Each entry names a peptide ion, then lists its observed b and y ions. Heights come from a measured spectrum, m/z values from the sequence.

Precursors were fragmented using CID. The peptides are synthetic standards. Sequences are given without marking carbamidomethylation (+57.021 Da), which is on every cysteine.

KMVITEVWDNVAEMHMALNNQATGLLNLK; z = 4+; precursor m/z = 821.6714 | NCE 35
260.143 2 b2
359.211 2 b3
374.240 8 y3
379.742 3 y7(2+)
401.231 2 b7(2+)
415.261 2 y8(2+)
472.295 5 b4
479.290 3 y9(2+)
487.324 17 y4
494.270 4 b8(2+)
536.311 5 y10(2+)
546.631 2 y15(3+)
551.784 3 b9(2+)
573.343 3 b5
590.311 2 y16(3+)
595.288 5 b15(3+)
600.408 10 y5
608.805 11 b10(2+)
633.326 4 y17(3+)
638.969 2 b16(3+)
649.875 9 y12(2+)
657.429 48 y6
658.339 50 b11(2+)
662.648 4 b17(3+)
685.394 8 y13(2+)
690.027 2 y19(3+)
693.858 6 b12(2+)
700.342 3 b18(3+)
702.385 8 b6
728.042 4 y20(3+)
738.357 7 b19(3+)
750.914 9 y14(2+)
758.477 92 y7
766.384 7 y21(3+)
776.371 32 b20(3+)
801.454 15 b7
828.411 4 y22(3+)
829.514 31 y8
842.736 100 b22(3+)
861.433 12 y23(3+)
876.419 16 b23(3+)
884.964 10 y16(2+)
892.429 11 b15(2+)
895.426 9 b24(3+)
904.448 7 y24(3+)
933.121 17 b25(3+)
938.130 6 y25(3+)
949.485 8 y17(2+)
957.573 10 y9
970.815 24 b26(3+)
975.825 17 y26(3+)
985.003 22 y18(2+)
987.533 7 b8
993.468 53 b17(2+)
1008.848 12 y27(3+)
1034.537 4 y19(2+)
1046.524 4 b28(3+)
1050.010 64 b18(2+)
1052.528 17 y28(3+)
1071.616 5 y10
1091.559 6 y20(2+)
1102.560 7 b9
1107.031 15 b19(2+)
1149.073 5 y21(2+)
1164.053 15 b20(2+)
1185.659 3 y11
1216.603 4 b10
1242.112 2 y22(2+)
1263.601 4 b22(2+)
1298.743 2 y12
1315.672 4 b11
1342.635 3 b24(2+)
1386.709 2 b12
1399.177 4 b25(2+)

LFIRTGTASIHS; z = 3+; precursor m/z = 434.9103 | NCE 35
243.109 1 y2
261.160 21 b2
265.676 1 b4(2+)
336.669 1 y7(2+)
344.711 1 b6(2+)
395.235 2 b7(2+)
443.225 3 y4
465.244 6 y9(2+)
521.786 100 y10(2+)
530.345 1 b4
595.320 22 y11(2+)
615.310 1 y6

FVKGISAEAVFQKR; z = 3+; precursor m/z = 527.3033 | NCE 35
175.119 3 y1
247.144 7 b2
289.674 9 y4(2+)
303.214 3 y2
339.208 8 y5(2+)
375.239 25 b3
416.732 4 b8(2+)
431.272 12 y3
432.261 3 b4
439.248 25 y7(2+)
452.250 7 b9(2+)
474.767 3 y8(2+)
501.785 1 b10(2+)
518.283 10 y9(2+)
545.345 3 b5
575.319 5 b11(2+)
578.341 43 y4
603.336 61 y11(2+)
632.377 2 b6
667.383 100 y12(2+)
677.409 14 y5
703.414 4 b7
716.917 10 y13(2+)
748.446 11 y6
832.456 8 b8
877.489 3 y7
903.493 11 b9
1002.562 3 b10
1035.558 1 y9

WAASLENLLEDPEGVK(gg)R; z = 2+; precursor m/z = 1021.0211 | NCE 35
417.257 6 y2
516.325 1 y3
529.277 1 b5
573.347 12 y4
658.320 2 b6
702.389 1 y5
756.886 2 y12(2+)
772.362 2 b7
799.442 100 y6
813.428 1 y13(2+)
856.944 5 y14(2+)
885.446 8 b8
892.463 6 y15(2+)
914.469 35 y7
927.981 2 y16(2+)
998.531 8 b9
1043.512 23 y8
1127.573 6 b10
1156.596 30 y9
1242.600 29 b11
1269.680 8 y10
1383.723 13 y11
1468.695 3 b13
1512.765 8 y12
1624.785 3 b15
1625.849 3 y13
1712.881 1 y14
1866.923 4 b16

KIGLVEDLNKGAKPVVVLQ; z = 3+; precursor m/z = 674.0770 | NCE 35
260.160 11 y2
359.229 1 y3
412.292 1 b4
511.360 3 b5
555.830 3 b10(2+)
584.340 3 b11(2+)
619.859 8 b12(2+)
633.401 4 y12(2+)
640.403 3 b6
654.419 3 y6
683.906 5 b13(2+)
755.430 11 b7
781.967 4 b15(2+)
782.513 5 y7
804.970 4 y15(2+)
831.501 16 b16(2+)
868.514 4 b8
881.035 64 b17(2+)
890.022 13 y17(2+)
910.572 8 y9
937.577 100 b18(2+)
946.564 17 y18(2+)
982.557 5 b9
1110.652 3 b10
1238.710 3 b12

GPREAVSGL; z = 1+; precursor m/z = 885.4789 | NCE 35
276.155 7 y3
311.183 24 b3
440.225 28 b4
511.262 17 b5
575.304 14 y6
610.331 24 b6
697.363 24 b7
731.405 100 y7
754.384 52 b8
828.457 21 y8

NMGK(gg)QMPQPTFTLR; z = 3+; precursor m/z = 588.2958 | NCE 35
246.091 17 b2
288.203 1 y2
303.112 2 b3
367.713 29 y6(2+)
389.251 5 y3
402.678 6 b6(2+)
431.743 2 y7(2+)
451.205 5 b7(2+)
480.269 77 y8(2+)
515.234 61 b8(2+)
536.319 11 y4
545.250 26 b4
545.789 14 y9(2+)
563.760 2 b9(2+)
609.819 7 y10(2+)
614.284 2 b10(2+)
637.367 5 y5
673.309 11 b5
687.818 3 b11(2+)
730.888 4 y11(2+)
734.420 94 y6
759.398 100 y12(2+)
804.349 32 b6
824.919 2 y13(2+)
862.478 4 y7
901.402 2 b7
959.531 11 y8
1029.460 12 b8

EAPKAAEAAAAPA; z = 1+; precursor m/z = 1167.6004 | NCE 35
497.272 2 b5
568.309 3 b6
697.352 1 b7
839.426 5 b9
910.463 17 b10
967.521 2 y11
981.500 100 b11
1038.558 1 y12
1078.553 2 b12

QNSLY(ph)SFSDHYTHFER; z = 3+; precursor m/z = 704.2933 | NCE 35
226.119 2 y3(2+)
243.109 3 b2
294.648 2 y4(2+)
304.162 2 y2
330.141 2 b3
345.172 2 y5(2+)
426.704 7 y6(2+)
443.225 3 b4
451.230 5 y3
495.233 21 y7(2+)
552.747 7 y8(2+)
588.289 6 y4
596.263 20 y9(2+)
630.240 3 b10(2+)
669.797 21 y10(2+)
686.255 67 b5
689.337 18 y5
713.313 36 y11(2+)
773.287 1 b6
830.825 3 b13(2+)
834.828 100 y12(2+)
852.400 7 y6
891.370 29 y13(2+)
904.359 4 b14(2+)
920.355 3 b7
934.886 41 y14(2+)
968.881 6 b15(2+)
989.459 3 y7
991.907 5 y15(2+)
1104.486 5 y8

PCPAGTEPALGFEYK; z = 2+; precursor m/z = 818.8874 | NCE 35
258.091 16 b2
310.176 3 y2
414.219 2 y7(2+)
426.181 5 b4
439.219 2 y3
483.202 4 b5
577.790 2 y10(2+)
584.250 4 b6
586.287 3 y4
641.819 2 y12(2+)
643.309 11 y5
690.346 56 y13(2+)
713.292 12 b7
756.393 8 y6
770.361 24 y14(2+)
810.345 27 b8
881.382 2 b9
924.483 40 y8
994.466 8 b10
1051.488 1 b11
1053.525 12 y9
1154.573 7 y10
1198.556 2 b12
1211.594 18 y11
1282.631 2 y12
1327.599 6 b13
1379.684 100 y13
1490.662 2 b14

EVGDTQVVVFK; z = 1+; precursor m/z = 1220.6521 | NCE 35
393.250 8 y3
401.167 3 b4
492.318 42 y4
502.214 3 b5
591.386 20 y5
630.273 14 b6
719.445 10 y6
729.341 42 b7
820.493 100 y7
828.410 66 b8
927.478 48 b9
935.520 7 y8
992.541 21 y9
1074.547 24 b10
1091.609 21 y10